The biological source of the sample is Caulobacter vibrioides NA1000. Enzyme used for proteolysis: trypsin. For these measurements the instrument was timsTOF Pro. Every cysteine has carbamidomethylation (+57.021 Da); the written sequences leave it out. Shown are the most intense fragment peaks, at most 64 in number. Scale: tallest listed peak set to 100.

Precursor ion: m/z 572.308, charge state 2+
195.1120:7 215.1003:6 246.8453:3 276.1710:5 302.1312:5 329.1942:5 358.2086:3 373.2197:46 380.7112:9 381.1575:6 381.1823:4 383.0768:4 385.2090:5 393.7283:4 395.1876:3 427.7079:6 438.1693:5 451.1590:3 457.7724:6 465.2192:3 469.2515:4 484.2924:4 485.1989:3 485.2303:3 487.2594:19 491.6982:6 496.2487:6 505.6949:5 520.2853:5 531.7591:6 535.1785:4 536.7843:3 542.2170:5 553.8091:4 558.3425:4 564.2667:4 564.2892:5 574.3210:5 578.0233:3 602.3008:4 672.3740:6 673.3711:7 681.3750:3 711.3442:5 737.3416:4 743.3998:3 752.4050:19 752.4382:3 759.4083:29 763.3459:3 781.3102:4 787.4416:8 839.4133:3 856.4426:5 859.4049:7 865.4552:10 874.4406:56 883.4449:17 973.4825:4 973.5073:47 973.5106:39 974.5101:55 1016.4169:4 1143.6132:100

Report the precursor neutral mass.
Neutral mass = 2 × (m/z − 1.00728) = 1142.601 Da.

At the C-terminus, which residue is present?
R (arginine).

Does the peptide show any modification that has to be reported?
No modification to report.

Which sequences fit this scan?
  AVVDSNGKPTR [0.99]

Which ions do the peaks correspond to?
- precursor, 1143.6132
- y8, 874.4406
- y9 M+1, 974.5101
- y9, 973.5073
- y3, 373.2197
- y7, 759.4083
- y9++, 487.2594
- y6, 672.3740
- y2, 276.1710
- b4, 385.2090
- y8-H2O, 856.4426
- y5, 558.3425
- y4-NH3, 484.2924
- y10++, 536.7843

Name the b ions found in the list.
b4.

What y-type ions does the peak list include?
y2, y3, y5, y6, y7, y8, y9 and y10.

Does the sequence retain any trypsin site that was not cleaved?
None were missed.

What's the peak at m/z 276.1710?
Identity of m/z 276.1710: y2 - the last 2 residues (TR), charge 1+.